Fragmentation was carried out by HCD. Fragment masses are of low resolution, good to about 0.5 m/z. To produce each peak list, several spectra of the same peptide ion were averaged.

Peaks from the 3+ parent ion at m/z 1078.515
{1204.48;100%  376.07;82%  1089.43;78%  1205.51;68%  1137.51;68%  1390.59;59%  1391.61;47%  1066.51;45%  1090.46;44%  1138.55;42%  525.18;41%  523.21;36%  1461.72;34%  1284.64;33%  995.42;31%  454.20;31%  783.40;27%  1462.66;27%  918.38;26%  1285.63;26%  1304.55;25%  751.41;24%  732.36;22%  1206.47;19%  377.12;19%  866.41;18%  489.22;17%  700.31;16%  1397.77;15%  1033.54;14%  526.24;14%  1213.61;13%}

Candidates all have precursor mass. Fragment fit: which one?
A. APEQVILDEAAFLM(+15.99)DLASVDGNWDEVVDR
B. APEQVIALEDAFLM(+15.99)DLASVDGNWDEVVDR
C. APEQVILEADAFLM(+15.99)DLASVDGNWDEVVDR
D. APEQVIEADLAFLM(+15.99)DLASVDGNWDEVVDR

Answer: A

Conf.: confident
Annotation:
  1204.48 y10
  1089.43 y9
  1205.51 y10 iso1
  1137.51 b11
  1390.59 y12
  1391.61 y12 iso1
  1066.51 b10
  1090.46 y9 iso1
  1138.55 b11 iso1
  525.18 b5
  1461.72 y13
  1284.64 b12
  995.42 b9
  1462.66 y13 iso1
  918.38 y7
  1285.63 b12 iso1
  751.41 b7
  732.36 y6
  866.41 b8
  1397.77 b13
  526.24 b5 iso1